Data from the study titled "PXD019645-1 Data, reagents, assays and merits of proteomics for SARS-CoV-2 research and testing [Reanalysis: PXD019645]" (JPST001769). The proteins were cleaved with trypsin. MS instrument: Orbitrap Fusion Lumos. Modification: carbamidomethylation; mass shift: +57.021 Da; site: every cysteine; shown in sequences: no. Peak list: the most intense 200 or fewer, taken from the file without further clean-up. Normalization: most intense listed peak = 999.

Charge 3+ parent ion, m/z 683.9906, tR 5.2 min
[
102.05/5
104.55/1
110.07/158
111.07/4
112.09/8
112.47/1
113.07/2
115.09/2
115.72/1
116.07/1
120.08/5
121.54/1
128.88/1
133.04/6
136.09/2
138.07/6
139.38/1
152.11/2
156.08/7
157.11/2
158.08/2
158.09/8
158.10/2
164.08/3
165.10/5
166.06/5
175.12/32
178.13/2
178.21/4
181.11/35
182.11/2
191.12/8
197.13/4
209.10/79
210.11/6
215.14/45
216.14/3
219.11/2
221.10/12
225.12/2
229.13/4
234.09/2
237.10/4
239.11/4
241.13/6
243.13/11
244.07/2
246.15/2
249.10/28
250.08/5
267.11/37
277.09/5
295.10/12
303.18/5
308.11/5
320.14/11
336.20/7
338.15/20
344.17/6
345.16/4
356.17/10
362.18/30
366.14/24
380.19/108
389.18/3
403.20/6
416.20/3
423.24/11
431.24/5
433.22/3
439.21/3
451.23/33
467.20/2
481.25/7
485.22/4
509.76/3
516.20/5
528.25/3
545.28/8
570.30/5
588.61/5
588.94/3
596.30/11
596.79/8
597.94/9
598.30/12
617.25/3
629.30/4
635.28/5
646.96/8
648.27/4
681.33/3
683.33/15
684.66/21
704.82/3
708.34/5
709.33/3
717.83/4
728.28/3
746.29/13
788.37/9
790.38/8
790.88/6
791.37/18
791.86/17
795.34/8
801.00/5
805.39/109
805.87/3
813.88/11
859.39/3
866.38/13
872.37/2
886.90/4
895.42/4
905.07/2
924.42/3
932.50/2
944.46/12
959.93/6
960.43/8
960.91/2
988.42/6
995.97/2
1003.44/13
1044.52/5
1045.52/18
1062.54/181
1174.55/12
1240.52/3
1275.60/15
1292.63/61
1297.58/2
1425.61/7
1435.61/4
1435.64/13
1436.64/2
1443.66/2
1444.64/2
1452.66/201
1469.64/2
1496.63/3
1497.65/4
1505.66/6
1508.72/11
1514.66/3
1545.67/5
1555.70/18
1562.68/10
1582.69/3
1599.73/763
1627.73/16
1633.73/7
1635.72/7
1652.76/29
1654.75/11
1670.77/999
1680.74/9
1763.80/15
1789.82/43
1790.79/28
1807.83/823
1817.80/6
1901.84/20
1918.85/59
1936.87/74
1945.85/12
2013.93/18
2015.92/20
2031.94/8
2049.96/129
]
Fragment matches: 1670.77 y(14); 1807.83 y(15); 1599.73 y(13); 1452.66 y(12); 1062.54 y(9); 110.07 immonium H; 2049.96 precursor; 805.39 y(7); 380.19 b(3); 209.10 int(HA); 1936.87 y(16); 1292.63 y(11); 1918.85 y(16)-H2O; 215.14 a(2); 1789.82 y(15)-H2O; 267.11 int(EH); 181.11 int(HA-CO); 451.23 b(4); 175.12 y(1); 362.18 b(3)-H2O; 1652.76 y(14)-H2O; 249.10 int(EH-H2O); 1790.79 y(15)-NH3; 791.37 y(13)-H2O++; 1045.52 y(9)-NH3; 791.86 y(13)-NH3++; 1275.60 y(11)-NH3; 1435.64 y(12)-NH3; 944.46 y(8)-NH3; 1174.55 y(10)-NH3; 598.30 b(5); 243.13 b(2); 423.24 a(4); 596.30 y(10)++; 356.17 int(HAF); 788.37 y(7)-NH3; 960.43 y(16)-NH3++; 112.09 immonium R-NH3; 158.09 y(1)-NH3; 191.12 int(AF-CO); 545.28 y(5); 481.25 y(8)++; 210.11 int(HA) isotope; 959.93 y(16)-H2O++; 403.20 y(7)++; 988.42 b(8); 133.04 immonium C(cam); 708.34 y(6); 516.20 int(HAFC); 308.11 int(FC); 303.18 y(3); 120.08 immonium F; 102.05 immonium E; 431.24 y(4); 1044.52 y(9)-H2O; 570.30 a(5); 717.83 y(12)-H2O++; 229.13 y(2)-NH3; 111.07 immonium H isotope; 239.11 int(EH-CO); 895.42 y(15)-H2O++; 485.22 int(EHAF); 528.25 y(5)-NH3; 433.22 b(4)-H2O; 216.14 a(2) isotope; 225.12 b(2)-H2O; 1436.64 y(12)-NH3 isotope; 157.11 y(1)-H2O; 219.11 int(AF); 182.11 int(HA-CO) isotope; 246.15 y(2)
Likeliest peptide: LEHAFCTETRPYNQGAR
Probability correct: 0.99
Molecular formula: C87H132N28O28S
Error: +0.6 ppm
Matched intensity: 88%
Bonds covered: 16 of 16